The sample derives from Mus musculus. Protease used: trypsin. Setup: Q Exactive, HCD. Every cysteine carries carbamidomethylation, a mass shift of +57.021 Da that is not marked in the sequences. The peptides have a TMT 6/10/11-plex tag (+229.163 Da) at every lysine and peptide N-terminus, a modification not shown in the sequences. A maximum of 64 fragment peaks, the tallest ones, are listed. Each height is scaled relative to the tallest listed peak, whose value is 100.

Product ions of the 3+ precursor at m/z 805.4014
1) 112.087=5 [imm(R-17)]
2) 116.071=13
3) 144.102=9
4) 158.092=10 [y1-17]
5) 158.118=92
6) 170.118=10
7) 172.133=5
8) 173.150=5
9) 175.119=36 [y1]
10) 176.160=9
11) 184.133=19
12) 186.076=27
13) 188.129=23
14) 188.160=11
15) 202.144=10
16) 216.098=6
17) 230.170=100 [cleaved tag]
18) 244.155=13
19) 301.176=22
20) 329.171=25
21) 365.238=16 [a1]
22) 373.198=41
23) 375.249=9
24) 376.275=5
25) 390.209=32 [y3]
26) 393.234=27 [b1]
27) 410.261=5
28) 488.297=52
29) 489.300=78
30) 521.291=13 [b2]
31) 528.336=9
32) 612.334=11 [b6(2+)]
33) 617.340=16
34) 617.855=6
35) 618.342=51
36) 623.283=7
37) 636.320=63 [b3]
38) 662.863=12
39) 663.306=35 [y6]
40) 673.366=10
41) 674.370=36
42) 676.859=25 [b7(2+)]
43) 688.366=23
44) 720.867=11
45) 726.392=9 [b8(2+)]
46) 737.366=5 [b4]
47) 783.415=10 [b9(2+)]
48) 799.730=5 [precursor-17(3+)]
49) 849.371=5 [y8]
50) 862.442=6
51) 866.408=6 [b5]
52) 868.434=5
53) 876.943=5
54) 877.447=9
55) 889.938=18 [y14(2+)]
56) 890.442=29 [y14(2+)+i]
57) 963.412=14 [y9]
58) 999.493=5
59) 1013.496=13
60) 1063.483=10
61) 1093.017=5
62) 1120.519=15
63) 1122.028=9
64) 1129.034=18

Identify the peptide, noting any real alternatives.
YQDTEKEVNGESGESQR
P(correct): 99%

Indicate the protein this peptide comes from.
Cell death regulator Aven (Aven, Q9D9K3), residues 109 to 125.

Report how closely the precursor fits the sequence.
m/z calculated: 805.3994. Resulting error: +2.5 ppm.

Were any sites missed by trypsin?
The count is 1, after K6.